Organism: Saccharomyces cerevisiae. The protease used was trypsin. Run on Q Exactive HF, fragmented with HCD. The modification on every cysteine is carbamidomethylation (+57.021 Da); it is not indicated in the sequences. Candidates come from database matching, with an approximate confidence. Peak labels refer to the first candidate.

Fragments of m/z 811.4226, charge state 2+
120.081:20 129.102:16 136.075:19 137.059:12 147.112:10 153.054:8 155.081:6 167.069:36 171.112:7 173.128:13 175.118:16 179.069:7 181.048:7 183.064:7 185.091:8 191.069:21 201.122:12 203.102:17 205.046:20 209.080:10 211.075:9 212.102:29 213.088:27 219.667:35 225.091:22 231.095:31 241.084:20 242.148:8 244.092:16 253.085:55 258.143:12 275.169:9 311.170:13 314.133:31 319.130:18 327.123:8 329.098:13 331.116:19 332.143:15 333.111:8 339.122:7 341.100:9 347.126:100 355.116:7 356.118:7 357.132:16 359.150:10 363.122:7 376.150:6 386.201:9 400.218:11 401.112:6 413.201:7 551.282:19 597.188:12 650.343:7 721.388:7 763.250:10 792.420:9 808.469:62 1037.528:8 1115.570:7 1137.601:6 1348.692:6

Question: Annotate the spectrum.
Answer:
ion	m/z
y1+ +K	147.11
y2+ +Q	275.17
y4+ +FE	551.28
y5+ +V	650.34
y6+ +A	721.39
y7+ +A	792.42
b2+ +TE	231.10
b3+ +T	332.14
y1-H2O+	129.10
y2-NH3+	258.14
y3-H2O+	386.20
b2-H2O+	213.09
b3-H2O+	314.13
b4-H2O+	413.20
a2+	203.10
int. VAA	242.15
immonium F	120.08

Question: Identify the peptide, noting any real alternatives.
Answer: TETVAASAVAAVFEQK (0.99)

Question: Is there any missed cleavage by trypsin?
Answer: No site was missed.

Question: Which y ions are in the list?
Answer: y1, y2, y4, y5, y6 and y7.

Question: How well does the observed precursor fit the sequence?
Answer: The m/z should be 811.4252 in theory, so the error is -3.2 ppm.